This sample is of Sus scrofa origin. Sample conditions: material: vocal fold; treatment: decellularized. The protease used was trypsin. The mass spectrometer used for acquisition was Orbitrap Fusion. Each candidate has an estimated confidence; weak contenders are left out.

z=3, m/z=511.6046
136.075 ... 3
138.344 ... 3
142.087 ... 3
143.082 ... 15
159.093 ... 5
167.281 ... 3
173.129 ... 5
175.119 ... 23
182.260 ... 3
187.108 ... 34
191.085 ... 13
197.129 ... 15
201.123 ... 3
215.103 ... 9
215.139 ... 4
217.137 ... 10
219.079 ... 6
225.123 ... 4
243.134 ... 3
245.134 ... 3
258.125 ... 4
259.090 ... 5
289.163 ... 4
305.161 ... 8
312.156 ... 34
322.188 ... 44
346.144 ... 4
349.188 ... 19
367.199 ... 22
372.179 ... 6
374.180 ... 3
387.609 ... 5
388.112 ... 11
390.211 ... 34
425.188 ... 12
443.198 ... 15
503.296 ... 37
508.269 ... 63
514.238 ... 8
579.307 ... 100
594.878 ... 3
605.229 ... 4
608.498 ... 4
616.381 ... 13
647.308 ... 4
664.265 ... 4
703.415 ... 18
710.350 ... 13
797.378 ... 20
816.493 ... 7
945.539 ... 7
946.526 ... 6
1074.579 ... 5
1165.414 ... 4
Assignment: DVMLEELSLLTNR [99%]
PTMs: none | Molecular formula: C65H113N17O23S | Calculated monoisotopic mass: 1531.7916 Da | Error: +0.2 ppm | Cleavages seen: 11 of 12 | Source protein: Myozenin-1 (MYOZ1, Q4PS85) | Species: Sus scrofa | Neutral mass: 1531.792 Da
Assignments: y4 503.296; a2 187.108; y3 390.211; y1 175.119; y6 703.415; y5 616.381; b2 215.103; y8 945.539; y7 816.493; int LEE 372.179; y9 1074.579; y2 289.163; b3 346.144